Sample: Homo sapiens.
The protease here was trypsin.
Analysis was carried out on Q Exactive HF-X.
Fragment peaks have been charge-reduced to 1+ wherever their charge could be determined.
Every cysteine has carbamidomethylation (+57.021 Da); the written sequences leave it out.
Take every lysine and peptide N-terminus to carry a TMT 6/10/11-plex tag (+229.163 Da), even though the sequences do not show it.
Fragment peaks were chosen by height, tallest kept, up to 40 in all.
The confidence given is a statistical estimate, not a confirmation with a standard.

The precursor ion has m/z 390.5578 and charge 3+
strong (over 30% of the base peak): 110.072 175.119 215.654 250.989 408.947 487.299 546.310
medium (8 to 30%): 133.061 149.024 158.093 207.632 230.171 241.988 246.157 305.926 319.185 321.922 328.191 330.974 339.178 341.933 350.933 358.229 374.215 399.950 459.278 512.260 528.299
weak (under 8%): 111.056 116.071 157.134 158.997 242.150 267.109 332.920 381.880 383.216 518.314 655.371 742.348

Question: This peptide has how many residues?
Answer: Its length is 8 residues.

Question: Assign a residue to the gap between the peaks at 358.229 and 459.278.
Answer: Subtraction gives 101.049, which matches the residue mass of threonine (T) (101.048).

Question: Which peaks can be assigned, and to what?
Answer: 175.12 (y1), 246.16 (y2), 374.22 (y3), 487.30 (y4), 358.23 (b1), 459.28 (b2), 546.31 (b3), 158.09 (y1-NH3), 528.30 (b3-H2O), 518.31 (a3), 242.15 (internal-LQ), 110.07 (immonium H), 230.17 (whole tag)

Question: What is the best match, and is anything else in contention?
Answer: QTSHLQAR (firm)

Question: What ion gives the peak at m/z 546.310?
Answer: The peak at m/z 546.310 belongs to b3, i.e. the first 3 residues (QTS), charge 1+.

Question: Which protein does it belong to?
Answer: Deoxynucleotidyltransferase terminal-interacting protein 2 (DNTTIP2, Q5QJE6), residues 243 to 250.

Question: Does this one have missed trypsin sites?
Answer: Count: 0.